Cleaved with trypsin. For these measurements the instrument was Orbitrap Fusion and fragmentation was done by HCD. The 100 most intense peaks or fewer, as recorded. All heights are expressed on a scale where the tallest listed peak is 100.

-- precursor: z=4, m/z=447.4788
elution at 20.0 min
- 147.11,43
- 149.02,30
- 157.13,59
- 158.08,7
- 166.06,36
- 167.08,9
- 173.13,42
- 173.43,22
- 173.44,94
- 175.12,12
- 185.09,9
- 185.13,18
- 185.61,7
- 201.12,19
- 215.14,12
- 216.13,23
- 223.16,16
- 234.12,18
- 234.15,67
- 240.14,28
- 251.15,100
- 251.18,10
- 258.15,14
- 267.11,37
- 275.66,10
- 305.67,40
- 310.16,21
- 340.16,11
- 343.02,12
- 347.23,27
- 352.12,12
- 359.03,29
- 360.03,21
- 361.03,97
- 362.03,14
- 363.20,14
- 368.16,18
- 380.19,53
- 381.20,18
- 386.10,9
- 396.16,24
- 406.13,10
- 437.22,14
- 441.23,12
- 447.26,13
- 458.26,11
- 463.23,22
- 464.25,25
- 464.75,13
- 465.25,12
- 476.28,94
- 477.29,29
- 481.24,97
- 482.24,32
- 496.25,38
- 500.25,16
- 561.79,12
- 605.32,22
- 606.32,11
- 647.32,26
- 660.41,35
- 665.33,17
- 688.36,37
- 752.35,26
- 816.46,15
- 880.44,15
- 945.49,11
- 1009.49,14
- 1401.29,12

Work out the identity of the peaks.
147.11 is y1, 216.13 is y2-H2O, 223.16 is a2, 234.15 is y2, 251.15 is b2, 347.23 is y3, 368.16 is internal-HET, 380.19 is b3, 381.20 is b3 iso1, 458.26 is y4-H2O, 463.23 is b4-H2O, 481.24 is b4, 482.24 is b4 iso1, 496.25 is y8-H2O^2, 561.79 is y9^2, 605.32 is y5, 606.32 is y5 iso1, 647.32 is b6-H2O, 665.33 is b6, 688.36 is y6-CH4SO, 752.35 is y6, 880.44 is y7, 945.49 is y8-CH4SO, 1009.49 is y8

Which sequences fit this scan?
IHETPSLEKM[Oxidation]EELSK
Match confidence: near certain, 99%

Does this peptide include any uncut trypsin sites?
1, on the C-terminal side of K9.

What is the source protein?
Ribonuclease R (rnr, Q185A2), residues 473 to 487.